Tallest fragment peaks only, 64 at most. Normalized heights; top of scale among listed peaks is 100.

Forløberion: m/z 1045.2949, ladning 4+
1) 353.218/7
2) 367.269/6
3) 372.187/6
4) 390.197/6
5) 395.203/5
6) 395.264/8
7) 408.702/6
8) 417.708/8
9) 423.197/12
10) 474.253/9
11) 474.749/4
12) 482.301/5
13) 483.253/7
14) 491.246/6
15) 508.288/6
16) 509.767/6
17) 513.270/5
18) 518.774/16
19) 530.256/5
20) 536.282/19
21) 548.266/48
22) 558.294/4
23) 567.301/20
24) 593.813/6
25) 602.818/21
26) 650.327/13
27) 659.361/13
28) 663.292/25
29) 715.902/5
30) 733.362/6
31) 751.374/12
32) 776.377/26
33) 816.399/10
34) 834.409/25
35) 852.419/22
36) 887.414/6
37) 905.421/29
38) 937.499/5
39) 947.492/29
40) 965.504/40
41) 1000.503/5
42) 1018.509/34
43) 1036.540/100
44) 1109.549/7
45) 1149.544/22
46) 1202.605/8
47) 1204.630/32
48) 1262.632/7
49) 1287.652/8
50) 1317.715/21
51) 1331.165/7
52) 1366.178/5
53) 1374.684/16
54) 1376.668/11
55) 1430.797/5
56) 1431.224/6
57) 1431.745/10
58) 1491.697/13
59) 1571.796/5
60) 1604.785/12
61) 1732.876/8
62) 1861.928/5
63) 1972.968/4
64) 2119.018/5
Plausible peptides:
1. AVDHINTTIAPALISSGLSVVEQEKLDNLMLELDGTENK - 99%
Formula: C180H301N47O64S
Mass error: +1.0 ppm
Bonds covered: 30 of 38
Observed mass: 4177.150 Da
Order not fixed by the main ion series: A1-H4, G17-L18, S19-V20, E22-Q23, E37-K39
Annotation:
ion	m/z
internal IAPA	353.218
y3-H2O	372.187
y3	390.197
a4	395.203
internal PALI	395.264
b8-H2O^2	417.708
b4	423.197
b9-H2O^2	474.253
b9^2	483.253
y4	491.246
a5	508.288
b10-H2O^2	509.767
b10^2	518.774
y5-H2O	530.256
b5	536.282
y5	548.266
b11-H2O^2	558.294
b11^2	567.301
b12-H2O^2	593.813
b12^2	602.818
b6	650.327
b13^2	659.361
y6	663.292
b14^2	715.902
b7-H2O	733.362
b7	751.374
y7	776.377
b8-H2O	834.409
b8	852.419
y8-H2O	887.414
y8	905.421
b9-H2O	947.492
b9	965.504
y9	1018.509
b10	1036.540
y19^2	1109.549
y10	1149.544
y21^2	1202.605
b12	1204.630
y11	1262.632
y23^2	1287.652
b13	1317.715
y24^2	1331.165
y25-NH3^2	1366.178
y25^2	1374.684
y12	1376.668
b14	1430.797
y26^2	1431.224
y13	1491.697
y14	1604.785
y15	1732.876
y16	1861.928
y18	2119.018

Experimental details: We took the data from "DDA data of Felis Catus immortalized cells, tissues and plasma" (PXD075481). Organism: Felis catus. The sample: material: brain tissue; health: healthy. Digestion enzyme: trypsin. Acquisition details: instrument Q Exactive HF, fragmentation HCD.